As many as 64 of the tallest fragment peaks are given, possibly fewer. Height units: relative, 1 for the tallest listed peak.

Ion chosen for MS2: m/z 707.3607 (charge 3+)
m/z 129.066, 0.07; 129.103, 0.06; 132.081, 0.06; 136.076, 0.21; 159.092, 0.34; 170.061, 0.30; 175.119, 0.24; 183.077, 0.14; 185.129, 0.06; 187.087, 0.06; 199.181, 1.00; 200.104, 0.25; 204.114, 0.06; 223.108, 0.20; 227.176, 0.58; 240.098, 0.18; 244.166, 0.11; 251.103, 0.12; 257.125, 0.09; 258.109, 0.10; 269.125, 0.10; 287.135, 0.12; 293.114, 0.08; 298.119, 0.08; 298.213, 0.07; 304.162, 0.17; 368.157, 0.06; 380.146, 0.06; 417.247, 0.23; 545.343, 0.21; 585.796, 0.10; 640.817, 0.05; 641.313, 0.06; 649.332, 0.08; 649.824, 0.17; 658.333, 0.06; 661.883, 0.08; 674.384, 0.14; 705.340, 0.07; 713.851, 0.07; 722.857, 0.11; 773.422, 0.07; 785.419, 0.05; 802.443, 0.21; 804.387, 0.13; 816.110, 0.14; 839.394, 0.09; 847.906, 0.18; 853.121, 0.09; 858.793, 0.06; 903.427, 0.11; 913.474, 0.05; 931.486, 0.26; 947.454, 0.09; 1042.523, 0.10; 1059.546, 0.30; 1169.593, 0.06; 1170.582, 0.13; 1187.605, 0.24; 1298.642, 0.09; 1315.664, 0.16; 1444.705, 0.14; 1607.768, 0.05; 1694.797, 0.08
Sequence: LLAQSYEQQQEQEKLER
Reliability: 99%
Modified residues: none; Calculated mass: 2119.0546 Da; Precursor mass error: +2.7 ppm; Matched intensity: 78%; Backbone bonds with an ion: 15 of 16; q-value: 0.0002; From protein: Angiomotin-like protein 2 (AMOTL2, Q9Y2J4); Position in protein: 423-439; Neutral mass: 2119.060 Da
Peak identities:
| m/z | ion |
|---|---|
| 136.076 | immonium Y |
| 175.119 | y(1) |
| 185.129 | int(LA) |
| 199.181 | a(2) |
| 200.104 | int(AQ) |
| 223.108 | int(SY-CO) |
| 227.176 | b(2) |
| 240.098 | int(EQ-H2O) |
| 251.103 | int(SY) |
| 257.125 | int(QQ) |
| 258.109 | int(EQ) |
| 287.135 | y(2)-NH3 |
| 293.114 | int(YE) |
| 298.213 | b(3) |
| 304.162 | y(2) |
| 380.146 | int(SYE) |
| 417.247 | y(3) |
| 545.343 | y(4) |
| 585.796 | y(9)-NH3^2 |
| 649.332 | y(10)-H2O^2 |
| 649.824 | y(10)-NH3^2 |
| 658.333 | y(10)^2 |
| 674.384 | y(5) |
| 713.851 | y(11)-H2O^2 |
| 722.857 | y(11)^2 |
| 785.419 | y(6)-NH3 |
| 802.443 | y(6) |
| 804.387 | y(12)^2 |
| 839.394 | y(13)-NH3^2 |
| 847.906 | y(13)^2 |
| 903.427 | y(14)-NH3^2 |
| 913.474 | y(7)-H2O |
| 931.486 | y(7) |
| 947.454 | y(15)^2 |
| 1042.523 | y(8)-NH3 |
| 1059.546 | y(8) |
| 1169.593 | y(9)-H2O |
| 1170.582 | y(9)-NH3 |
| 1187.605 | y(9) |
| 1298.642 | y(10)-NH3 |
| 1315.664 | y(10) |
| 1444.705 | y(11) |
| 1607.768 | y(12) |
| 1694.797 | y(13) |

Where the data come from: Source organism: Homo sapiens. Anti-Flag immunoprecipitation of YAP from transfected HEK293T cells, trypsin digestion 16 h, C18 ZipTip desalting; nano-LC (Easy nLC, 12 cm C18 1.9 µm column) on LTQ Orbitrap Elite; label-free phosphosite quantitation by extracted ion chromatograms. Conditions of this sample: strain: HEK293T; material: cells; genotype: Flag-YAP with HA-TAK1 overexpression; extract: anti-Flag immunoprecipitate (YAP). Proteolytic enzyme: trypsin. For these measurements the instrument was LTQ Orbitrap Elite and fragmentation was done by HCD.